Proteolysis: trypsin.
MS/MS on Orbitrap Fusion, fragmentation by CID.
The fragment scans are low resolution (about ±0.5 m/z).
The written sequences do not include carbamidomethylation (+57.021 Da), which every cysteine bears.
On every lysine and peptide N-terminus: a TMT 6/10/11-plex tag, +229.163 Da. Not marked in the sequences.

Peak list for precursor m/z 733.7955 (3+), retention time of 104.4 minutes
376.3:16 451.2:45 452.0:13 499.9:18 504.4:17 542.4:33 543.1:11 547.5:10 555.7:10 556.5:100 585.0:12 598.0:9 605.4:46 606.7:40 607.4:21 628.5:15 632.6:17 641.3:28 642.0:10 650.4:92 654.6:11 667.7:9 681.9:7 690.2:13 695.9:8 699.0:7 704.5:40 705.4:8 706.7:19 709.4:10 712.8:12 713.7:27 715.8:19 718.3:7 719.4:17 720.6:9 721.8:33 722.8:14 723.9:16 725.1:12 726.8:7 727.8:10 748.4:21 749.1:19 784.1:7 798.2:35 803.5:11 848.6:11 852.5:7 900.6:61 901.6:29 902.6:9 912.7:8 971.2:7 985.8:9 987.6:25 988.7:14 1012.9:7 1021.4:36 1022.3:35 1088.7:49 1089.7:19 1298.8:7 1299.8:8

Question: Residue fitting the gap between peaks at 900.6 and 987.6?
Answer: Observed difference: 87.0. Matching residue: serine (S). Residue mass: 87.0.

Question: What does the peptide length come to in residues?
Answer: 14 residues in total.

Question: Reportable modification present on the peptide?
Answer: Negative.

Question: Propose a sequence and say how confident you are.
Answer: SLKNPITSPVVTQK, 0.99

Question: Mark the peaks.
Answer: y1 at 376.3; y2 at 504.4; y3 at 605.4; y4 at 704.5; y5 at 803.5; y6 at 900.6; y7 at 987.6; y8 at 1088.7; y10 at 1298.8; y13 3+ at 628.5; b5 2+ at 499.9; b6 2+ at 556.5; b7 2+ at 606.7; b8 at 1299.8; b9 2+ at 699.0; b10 2+ at 748.4; b11 2+ at 798.2; b12 2+ at 848.6; b13 2+ at 912.7; b7-H2O 2+ at 598.0; b9-H2O 2+ at 690.2; b4 2+ or y6 2+ at 451.2; prec-H2O 3+ at 727.8; y4 M+1 at 705.4; y7 M+1 at 988.7; y8 M+1 at 1089.7

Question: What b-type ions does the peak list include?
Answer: b5, b6, b7, b8, b9, b10, b11, b12 and b13.

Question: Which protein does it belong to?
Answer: 3-hydroxy-3-methylglutaryl-coenzyme A reductase (HMGCR, P04035), residues 349 to 362.

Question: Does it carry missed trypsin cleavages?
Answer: n = 1; after K3.